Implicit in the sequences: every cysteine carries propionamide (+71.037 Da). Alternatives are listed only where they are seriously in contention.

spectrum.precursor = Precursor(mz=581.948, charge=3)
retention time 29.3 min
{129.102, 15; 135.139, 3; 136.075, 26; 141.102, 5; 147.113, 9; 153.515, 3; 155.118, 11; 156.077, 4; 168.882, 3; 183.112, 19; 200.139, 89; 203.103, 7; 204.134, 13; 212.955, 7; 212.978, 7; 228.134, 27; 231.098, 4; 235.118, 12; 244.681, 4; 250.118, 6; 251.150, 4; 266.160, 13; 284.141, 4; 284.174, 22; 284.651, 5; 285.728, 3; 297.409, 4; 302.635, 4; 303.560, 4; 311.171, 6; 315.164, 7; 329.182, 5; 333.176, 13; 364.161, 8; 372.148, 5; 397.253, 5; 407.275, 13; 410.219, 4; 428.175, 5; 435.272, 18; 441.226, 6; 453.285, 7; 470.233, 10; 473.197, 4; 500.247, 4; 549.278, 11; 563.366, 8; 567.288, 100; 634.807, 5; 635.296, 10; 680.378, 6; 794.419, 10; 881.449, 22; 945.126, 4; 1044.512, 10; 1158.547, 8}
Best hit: NLTEQNYSNIPHEGK
Estimated confidence: very high
Alternative assignments: none found
Mods: none; Calculated mass: 1742.8224 Da; Explained intensity: 69%; Bonds covered: 12 of 14; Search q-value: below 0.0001; Observed mass: 1742.822 Da; Order taken from the database: N1-L2, E4-Q5
Annotation: 147.113 (y1), 204.134 (y2), 333.176 (y3), 470.233 (y4), 567.288 (y5), 680.378 (y6), 794.419 (y7), 881.449 (y8), 441.226 (y8^2), 1044.512 (y9), 1158.547 (y10), 228.134 (b2), 329.182 (b3), 129.102 (y1-H2O), 315.164 (y3-H2O), 549.278 (y5-H2O), 634.807 (y11-H2O^2), 635.296 (y11-NH3^2), 311.171 (b3-H2O), 200.139 (a2), 203.103 (internal TE-CO), 231.098 (internal TE), 235.118 (internal PH), 364.161 (internal PHE), 372.148 (internal EQN), 473.197 (internal TEQN), 136.075 (Imm-Y)

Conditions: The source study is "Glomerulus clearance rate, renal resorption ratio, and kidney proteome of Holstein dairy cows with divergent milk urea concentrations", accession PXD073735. The sample analysed here came from Bos taurus. Conditions of this sample: strain: German Holstein; material: kidney cortex and medulla; medium: total mixed ration, 15% crude protein. Proteins were digested with trypsin. The instrument was Q Exactive HF.